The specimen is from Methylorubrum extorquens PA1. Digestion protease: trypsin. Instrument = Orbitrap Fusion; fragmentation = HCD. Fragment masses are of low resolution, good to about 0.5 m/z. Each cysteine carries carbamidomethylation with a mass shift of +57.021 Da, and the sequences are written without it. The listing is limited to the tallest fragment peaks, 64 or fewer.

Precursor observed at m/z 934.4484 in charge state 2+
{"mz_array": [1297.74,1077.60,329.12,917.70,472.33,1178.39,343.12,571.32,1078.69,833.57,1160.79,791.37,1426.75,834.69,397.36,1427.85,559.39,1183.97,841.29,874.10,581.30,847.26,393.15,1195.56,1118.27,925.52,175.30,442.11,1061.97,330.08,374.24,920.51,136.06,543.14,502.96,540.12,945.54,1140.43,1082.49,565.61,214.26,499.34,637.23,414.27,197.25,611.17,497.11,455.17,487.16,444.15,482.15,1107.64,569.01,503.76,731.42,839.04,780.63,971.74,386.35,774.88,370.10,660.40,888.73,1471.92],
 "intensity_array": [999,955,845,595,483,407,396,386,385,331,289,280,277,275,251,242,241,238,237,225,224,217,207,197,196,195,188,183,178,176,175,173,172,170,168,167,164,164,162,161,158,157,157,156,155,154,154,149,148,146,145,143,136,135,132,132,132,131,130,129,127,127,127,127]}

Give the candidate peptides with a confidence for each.
VNDLEGYCGETASALIR
Chance of being right: 99%

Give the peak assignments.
{"136.06": "imm(Y)", "175.30": "y1", "197.25": "b2-NH3", "214.26": "b2", "329.12": "b3", "414.27": "a4", "472.33": "y4", "559.39": "y5", "571.32": "b5", "731.42": "y7", "791.37": "b7", "917.70": "y9", "925.52": "precursor-H2O++", "1077.60": "y10", "1078.69": "y10 isotope", "1297.74": "y12", "1426.75": "y13", "1427.85": "y13 isotope"}

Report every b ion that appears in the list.
b2, b3, b5 and b7.